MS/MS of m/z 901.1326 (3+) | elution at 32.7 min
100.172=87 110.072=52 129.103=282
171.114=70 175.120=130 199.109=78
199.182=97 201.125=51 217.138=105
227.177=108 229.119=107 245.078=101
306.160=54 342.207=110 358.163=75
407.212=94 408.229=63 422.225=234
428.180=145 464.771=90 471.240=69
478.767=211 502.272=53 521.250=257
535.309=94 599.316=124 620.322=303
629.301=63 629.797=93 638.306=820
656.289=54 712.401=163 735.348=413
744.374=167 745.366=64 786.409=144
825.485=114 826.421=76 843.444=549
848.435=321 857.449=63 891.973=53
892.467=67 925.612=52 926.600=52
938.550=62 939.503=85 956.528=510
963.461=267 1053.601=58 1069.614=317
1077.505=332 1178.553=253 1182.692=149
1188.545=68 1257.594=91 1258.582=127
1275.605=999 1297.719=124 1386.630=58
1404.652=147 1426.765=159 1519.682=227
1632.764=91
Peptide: MLKEGANVILLDEPTNDLDVNTMR
Conf.: 0.99
Alternatives: nothing close
Molecular formula: C114H193N31O40S2 | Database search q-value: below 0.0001 | Taxon: Nitratidesulfovibrio vulgaris | Residues whose order the peaks leave open: L2-E4, G5-N7
What each peak is:
- 171.114: int PT-28
- 175.120: y1
- 199.109: int PT
- 199.182: int IL-28
- 201.125: int LD-28
- 217.138: a2
- 227.177: int IL
- 229.119: int LD
- 245.078: int DE
- 306.160: y2
- 358.163: int LDE
- 407.212: y3
- 422.225: b8^2
- 428.180: int PTND
- 478.767: b9^2
- 502.272: b4
- 521.250: y4
- 535.309: b10^2
- 620.322: y5
- 629.301: y11-18^2
- 629.797: y11-17^2
- 638.306: y11^2
- 656.289: int PTNDLD
- 735.348: y6
- 744.374: b7
- 826.421: b8-17
- 843.444: b8
- 848.435: y7
- 857.449: y23^3
- 939.503: b9-17
- 956.528: b9
- 963.461: y8
- 1069.614: b10
- 1077.505: y9
- 1178.553: y10
- 1182.692: b11
- 1257.594: y11-18
- 1258.582: y11-17
- 1275.605: y11
- 1297.719: b12
- 1386.630: y12-18
- 1404.652: y12
- 1426.765: b13
- 1519.682: y13
- 1632.764: y14

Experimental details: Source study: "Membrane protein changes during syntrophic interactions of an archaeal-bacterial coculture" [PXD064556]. Species in the dataset: Nitratidesulfovibrio vulgaris str. Hildenborough and Methanococcus maripaludis S2. Recorded for this sample: material: whole cells; medium: CCMA medium, anaerobic, 37 °C; time: stationary phase. Proteins were subjected to digestion with trypsin. Acquired on Orbitrap Exploris 480 with HCD.